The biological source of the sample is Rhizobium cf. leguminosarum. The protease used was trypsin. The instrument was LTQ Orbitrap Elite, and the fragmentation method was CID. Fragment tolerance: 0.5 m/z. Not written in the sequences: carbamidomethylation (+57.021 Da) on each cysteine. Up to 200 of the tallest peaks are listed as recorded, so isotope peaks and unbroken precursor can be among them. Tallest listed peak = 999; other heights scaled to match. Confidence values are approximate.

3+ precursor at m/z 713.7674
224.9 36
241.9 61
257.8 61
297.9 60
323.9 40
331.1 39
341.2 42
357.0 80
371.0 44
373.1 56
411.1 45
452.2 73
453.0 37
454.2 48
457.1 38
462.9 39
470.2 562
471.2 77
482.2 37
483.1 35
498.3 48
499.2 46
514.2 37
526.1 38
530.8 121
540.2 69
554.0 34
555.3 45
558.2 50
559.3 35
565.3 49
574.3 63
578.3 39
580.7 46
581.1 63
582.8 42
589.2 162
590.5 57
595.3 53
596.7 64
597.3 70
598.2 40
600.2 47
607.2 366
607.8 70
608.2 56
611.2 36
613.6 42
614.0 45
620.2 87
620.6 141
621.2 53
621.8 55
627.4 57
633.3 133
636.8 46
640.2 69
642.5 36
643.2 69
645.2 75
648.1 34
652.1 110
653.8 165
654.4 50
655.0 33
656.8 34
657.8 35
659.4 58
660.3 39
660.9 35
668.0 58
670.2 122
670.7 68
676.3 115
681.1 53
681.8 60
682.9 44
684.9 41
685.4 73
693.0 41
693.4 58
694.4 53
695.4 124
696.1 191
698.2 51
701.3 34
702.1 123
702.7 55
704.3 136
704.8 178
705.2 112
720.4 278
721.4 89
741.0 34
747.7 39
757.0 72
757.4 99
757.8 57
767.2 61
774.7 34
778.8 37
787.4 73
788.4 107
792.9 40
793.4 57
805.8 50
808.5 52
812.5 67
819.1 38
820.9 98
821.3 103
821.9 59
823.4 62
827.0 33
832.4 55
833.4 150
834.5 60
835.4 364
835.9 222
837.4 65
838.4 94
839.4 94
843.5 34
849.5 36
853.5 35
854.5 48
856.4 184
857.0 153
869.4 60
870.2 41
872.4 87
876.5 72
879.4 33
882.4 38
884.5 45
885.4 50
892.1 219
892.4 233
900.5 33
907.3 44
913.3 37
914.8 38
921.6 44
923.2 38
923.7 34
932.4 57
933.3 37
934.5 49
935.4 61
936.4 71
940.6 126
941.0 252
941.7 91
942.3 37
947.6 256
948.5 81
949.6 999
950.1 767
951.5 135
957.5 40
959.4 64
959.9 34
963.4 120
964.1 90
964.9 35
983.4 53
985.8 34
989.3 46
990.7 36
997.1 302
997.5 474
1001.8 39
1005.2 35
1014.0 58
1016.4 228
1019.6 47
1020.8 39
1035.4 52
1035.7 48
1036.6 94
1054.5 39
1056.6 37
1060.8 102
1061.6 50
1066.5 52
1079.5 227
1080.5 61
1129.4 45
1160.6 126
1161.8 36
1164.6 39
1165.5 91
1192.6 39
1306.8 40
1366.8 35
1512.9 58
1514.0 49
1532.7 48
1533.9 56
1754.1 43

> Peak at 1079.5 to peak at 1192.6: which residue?
Subtraction gives 113.1, which matches the residue mass of leucine or isoleucine (L/I) (113.1).

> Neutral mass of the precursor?
Applying (m/z − 1.00728) × 3 yields 2138.280 Da.

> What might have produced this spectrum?
LQDAAKPILEINLLHPLIK (0.99)

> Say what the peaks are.
b3	357.0
y3	373.1
y4	470.2
y4 13C	471.2
y9^2	530.8
y5-H2O or y16-H2O^3	589.2
y5	607.2
y17^3	633.3
y11^2	652.1
b12^2	653.8
y18^3	676.3
y6	720.4
y6 13C	721.4
y13^2	757.4
y14^2	821.3
y7	833.4
y7 13C	834.5
b15^2	835.4
b8	837.4
y15^2	856.4
y16^2	892.4
b17^2 or y17-H2O^2	940.6
y8	947.6
y8 13C	948.5
y17^2	949.6
b18^2	997.5
y9	1060.8
y9 13C	1061.6
b10	1079.5
b10 13C	1080.5
b11	1192.6
b12	1306.8
y13	1512.9
y13 13C	1514.0
b14	1532.7
b14 13C	1533.9